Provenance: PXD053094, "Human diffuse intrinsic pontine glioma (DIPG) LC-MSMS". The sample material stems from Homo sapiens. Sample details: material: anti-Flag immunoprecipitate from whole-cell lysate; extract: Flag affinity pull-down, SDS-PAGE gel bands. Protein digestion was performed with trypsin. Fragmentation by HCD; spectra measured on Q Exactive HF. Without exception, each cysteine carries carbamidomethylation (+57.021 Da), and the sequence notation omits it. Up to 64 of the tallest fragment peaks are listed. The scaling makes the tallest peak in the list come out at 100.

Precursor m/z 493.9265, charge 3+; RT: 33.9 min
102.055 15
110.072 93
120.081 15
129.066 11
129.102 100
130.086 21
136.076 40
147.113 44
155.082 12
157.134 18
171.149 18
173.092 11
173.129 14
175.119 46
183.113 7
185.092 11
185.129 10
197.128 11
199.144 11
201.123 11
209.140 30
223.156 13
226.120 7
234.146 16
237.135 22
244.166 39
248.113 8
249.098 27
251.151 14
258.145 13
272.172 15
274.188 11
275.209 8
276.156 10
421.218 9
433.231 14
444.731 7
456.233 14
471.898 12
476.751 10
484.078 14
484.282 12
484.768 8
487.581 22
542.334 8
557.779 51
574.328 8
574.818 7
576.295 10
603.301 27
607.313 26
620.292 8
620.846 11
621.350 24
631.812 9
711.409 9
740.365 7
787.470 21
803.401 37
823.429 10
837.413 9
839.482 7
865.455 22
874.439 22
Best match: VTQGAASPGHGIQEK, 0.99
Chemical formula: C62H102N20O22 | Precursor mass error: +6.7 ppm | Bonds covered: 6 of 14 | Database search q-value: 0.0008 | Protein match: Sp110 nuclear body protein (SP110, Q9HB58) | Residues: 374-388 | Protein's organism: Homo sapiens | Observed mass: 1478.758 Da
What each peak is: y1 147.11 | y2 276.16 | y8 865.46 | y8 2+ 433.23 | y9 2+ 476.75 | y12 2+ 576.30 | b2 201.12 | y1-H2O 129.10 | y1-NH3 130.09 | y2-H2O 258.15 | y13-NH3 2+ 631.81 | b2-H2O 183.11 | a2 173.13 | E immonium 102.06 | H immonium 110.07